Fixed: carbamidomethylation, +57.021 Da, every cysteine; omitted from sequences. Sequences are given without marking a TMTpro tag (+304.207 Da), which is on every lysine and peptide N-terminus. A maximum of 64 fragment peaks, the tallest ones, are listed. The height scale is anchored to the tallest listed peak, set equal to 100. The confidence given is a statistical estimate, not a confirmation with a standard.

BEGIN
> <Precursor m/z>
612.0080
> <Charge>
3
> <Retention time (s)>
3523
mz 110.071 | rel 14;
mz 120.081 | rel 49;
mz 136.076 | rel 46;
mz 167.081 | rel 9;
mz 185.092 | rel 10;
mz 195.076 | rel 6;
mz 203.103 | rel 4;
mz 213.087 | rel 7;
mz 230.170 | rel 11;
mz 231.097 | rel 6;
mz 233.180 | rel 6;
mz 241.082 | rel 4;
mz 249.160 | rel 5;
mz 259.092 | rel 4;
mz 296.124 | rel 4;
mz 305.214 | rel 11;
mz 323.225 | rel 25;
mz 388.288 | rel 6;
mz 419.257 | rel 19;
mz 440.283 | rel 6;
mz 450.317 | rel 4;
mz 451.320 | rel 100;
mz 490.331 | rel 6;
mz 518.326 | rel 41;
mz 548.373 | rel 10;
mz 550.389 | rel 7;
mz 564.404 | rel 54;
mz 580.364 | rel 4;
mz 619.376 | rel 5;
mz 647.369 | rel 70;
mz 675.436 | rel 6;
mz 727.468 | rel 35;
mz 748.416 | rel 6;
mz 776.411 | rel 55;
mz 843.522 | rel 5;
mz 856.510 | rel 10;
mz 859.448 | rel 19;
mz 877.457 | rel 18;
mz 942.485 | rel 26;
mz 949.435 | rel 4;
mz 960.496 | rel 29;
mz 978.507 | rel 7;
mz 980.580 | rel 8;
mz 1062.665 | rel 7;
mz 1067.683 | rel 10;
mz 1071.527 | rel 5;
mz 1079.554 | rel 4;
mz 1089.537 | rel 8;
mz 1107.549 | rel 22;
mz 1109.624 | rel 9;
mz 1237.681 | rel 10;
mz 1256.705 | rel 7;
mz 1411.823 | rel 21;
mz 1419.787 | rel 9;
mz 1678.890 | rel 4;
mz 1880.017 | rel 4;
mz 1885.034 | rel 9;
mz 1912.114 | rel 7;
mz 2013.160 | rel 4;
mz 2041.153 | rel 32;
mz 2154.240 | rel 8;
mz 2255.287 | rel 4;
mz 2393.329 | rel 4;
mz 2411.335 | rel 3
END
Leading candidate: NVEETTEYLK, probability 99%
Error: +0.3 ppm
Explained intensity: 62%
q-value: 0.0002
From protein: Utrophin (Utrn, G3V7L1)
Species: Rattus norvegicus
Observed mass: 1833.002 Da
Peak annotations:
451.32: y1
647.37: b3
776.41: b4
564.40: y2
136.08: immonium Y
518.33: b2
727.47: y3
960.50: b6-H2O
1107.55: b7
419.26: b1
859.45: b5-H2O
877.46: b5
305.21: whole tag
185.09: internal-TT-H2O
856.51: y4
1089.54: b7-H2O
213.09: internal-ET-H2O
978.51: b6
748.42: a4
231.10: internal-ET
490.33: a2
619.38: a3
259.09: internal-EE
1079.55: a7
241.08: internal-EE-H2O
203.10: internal-TT

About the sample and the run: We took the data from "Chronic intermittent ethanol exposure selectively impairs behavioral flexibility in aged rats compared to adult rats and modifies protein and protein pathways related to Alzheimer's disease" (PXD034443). Organism of origin: Rattus norvegicus. Experimental condition: material: hippocampus; time: young adult (8 weeks old at start); tmt mix: ethanol gavage and water gavage rats; fraction: 17. Peptides were produced with trypsin as the protease. The instrument used was Q Exactive HF.